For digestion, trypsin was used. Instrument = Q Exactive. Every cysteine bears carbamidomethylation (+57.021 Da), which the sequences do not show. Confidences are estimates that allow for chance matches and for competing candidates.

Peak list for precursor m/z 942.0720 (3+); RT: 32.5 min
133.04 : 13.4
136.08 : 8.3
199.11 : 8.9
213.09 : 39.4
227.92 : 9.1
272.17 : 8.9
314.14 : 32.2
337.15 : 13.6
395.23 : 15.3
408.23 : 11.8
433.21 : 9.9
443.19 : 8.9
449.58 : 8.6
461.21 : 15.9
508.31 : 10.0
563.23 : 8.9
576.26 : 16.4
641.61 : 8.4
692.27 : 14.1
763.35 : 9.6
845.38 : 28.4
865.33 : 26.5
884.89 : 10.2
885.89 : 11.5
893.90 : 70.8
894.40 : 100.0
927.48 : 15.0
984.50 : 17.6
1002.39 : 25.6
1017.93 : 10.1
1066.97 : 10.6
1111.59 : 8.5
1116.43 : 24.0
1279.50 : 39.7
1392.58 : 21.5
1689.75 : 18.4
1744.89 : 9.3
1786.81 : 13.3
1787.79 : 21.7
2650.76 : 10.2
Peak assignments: 894.40 -> y15++ 13C; 893.90 -> y15++; 1279.50 -> y10; 213.09 -> int. PD; 314.14 -> b3; 845.38 -> y14++; 865.33 -> y7; 1002.39 -> y8; 1116.43 -> y9; 1392.58 -> y11; 1689.75 -> y14; 576.26 -> y5; 461.21 -> b4; 395.23 -> int. PPSL; 692.27 -> b6; 133.04 -> imm(C(cam)); 1786.81 -> y15; 1066.97 -> y18++; 884.89 -> y15-H2O++; 508.31 -> int. PPSLI; 433.21 -> a4; 199.11 -> b2; 443.19 -> b4-H2O; 272.17 -> y2; 136.08 -> imm(Y)
Best hit: TPDFCAVSCPPSLIYNHCESGCPR
Confidence: 0.99
Theoretical neutral mass: 2823.1873 Da
Precursor mass error: +2.4 ppm
Intensity explained: 77%
Bonds covered: 13 of 23
Measured neutral mass: 2823.194 Da
Order taken from the database: T1-P2, C5-A6, V7-C9, P11-L13, C18-E19, S20-C22, P23-R24